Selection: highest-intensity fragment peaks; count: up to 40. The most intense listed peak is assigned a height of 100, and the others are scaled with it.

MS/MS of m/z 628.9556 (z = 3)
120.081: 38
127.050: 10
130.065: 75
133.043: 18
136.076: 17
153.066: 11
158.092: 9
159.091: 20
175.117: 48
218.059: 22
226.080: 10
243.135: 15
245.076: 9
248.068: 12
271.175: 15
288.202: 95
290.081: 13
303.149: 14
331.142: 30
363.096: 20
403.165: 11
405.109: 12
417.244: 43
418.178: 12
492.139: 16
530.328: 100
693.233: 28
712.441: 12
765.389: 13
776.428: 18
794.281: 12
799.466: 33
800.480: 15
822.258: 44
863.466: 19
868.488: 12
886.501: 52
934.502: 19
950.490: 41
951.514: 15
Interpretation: C[+57.0215]GISC[+57.0215]DELSSM[+15.9949]VLELR (very high, 99%)
Modifications: carbamidomethylation on C1, carbamidomethylation on C5 and oxidation on M11; Formula: C75H129N21O29S3; Share of listed intensity explained: 66%; Protein: Thrombospondin-1 (THBS1, P07996); Position in protein: 270-285; Organism: Homo sapiens; Observed mass: 1883.845 Da
Peak assignments:
a1 133.043
y1-NH3 158.092
y1 175.117
b2 218.059
int. EL 243.135
int. DE 245.076
int. SC[+57.0215] 248.068
y2-NH3 271.175
y2 288.202
a3 303.149
b3 331.142
int. SC[+57.0215]D 363.096
int. C[+57.0215]DE 405.109
y3 417.244
b4 418.178
int. SC[+57.0215]DE 492.139
y4 530.328
b6 693.233
y6 776.428
y7-CH4SO 799.466
y7 863.466
y8-CH4SO 886.501
y8 950.490

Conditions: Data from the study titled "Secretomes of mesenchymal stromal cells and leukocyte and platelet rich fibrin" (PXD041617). Sample source (organism): Homo sapiens. The study compares the secreted proteome of human bone marrow mesenchymal stromal cells with that of leukocyte- and platelet-rich fibrin, an established growth-factor therapy, in the context of wound healing and regeneration. Conditioned media from three donors per group were analysed by label-free quantitative proteomics, with an additional pooled sample per group. Experimental condition: material: L-PRF conditioned medium; extract: conditioned medium, 3 kDa ultrafiltration. The proteins underwent trypsin digestion. The instrument was LTQ Orbitrap Elite, and the fragmentation method was HCD.